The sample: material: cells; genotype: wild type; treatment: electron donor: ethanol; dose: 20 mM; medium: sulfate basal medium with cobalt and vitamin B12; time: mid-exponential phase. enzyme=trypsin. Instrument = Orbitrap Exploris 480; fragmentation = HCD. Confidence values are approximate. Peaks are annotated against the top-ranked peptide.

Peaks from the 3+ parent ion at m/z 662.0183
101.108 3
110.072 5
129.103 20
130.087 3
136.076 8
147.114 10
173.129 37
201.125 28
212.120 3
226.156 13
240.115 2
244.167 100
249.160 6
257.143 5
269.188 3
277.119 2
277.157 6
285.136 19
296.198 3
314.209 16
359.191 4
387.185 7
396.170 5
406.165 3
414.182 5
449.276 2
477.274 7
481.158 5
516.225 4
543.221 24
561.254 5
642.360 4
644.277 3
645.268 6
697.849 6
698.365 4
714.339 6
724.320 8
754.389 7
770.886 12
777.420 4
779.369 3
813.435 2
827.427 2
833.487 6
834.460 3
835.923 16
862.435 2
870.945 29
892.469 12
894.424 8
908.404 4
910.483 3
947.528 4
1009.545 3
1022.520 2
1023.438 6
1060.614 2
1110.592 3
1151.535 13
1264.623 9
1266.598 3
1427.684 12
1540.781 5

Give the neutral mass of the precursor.
The expression (m/z − 1.00728) × 3 evaluates to 1983.033 Da.

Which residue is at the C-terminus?
Lysine, symbol K.

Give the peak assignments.
147.114 -> y1, 244.167 -> y2, 359.191 -> y3, 561.254 -> y5, 724.320 -> y6, 894.424 -> y8, 1022.520 -> y9, 1266.598 -> y11, 697.849 -> y12^2+, 754.389 -> y13^2+, 835.923 -> y14^2+, 892.469 -> y15^2+, 201.125 -> b2, 314.209 -> b3, 477.274 -> b4, 833.487 -> b7, 813.435 -> b14^2+, 870.945 -> b15^2+, 129.103 -> y1-H2O, 130.087 -> y1-NH3, 226.156 -> y2-H2O, 296.198 -> b3-H2O, 862.435 -> b15-NH3^2+, 173.129 -> a2, 449.276 -> a4, 249.160 -> internal-IY-CO, 277.157 -> internal-IY, 481.158 -> internal-YSDD, 101.108 -> imm. K, 136.076 -> imm. Y

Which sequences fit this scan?
  SLIYLKDEKGLYSDDPK 0.99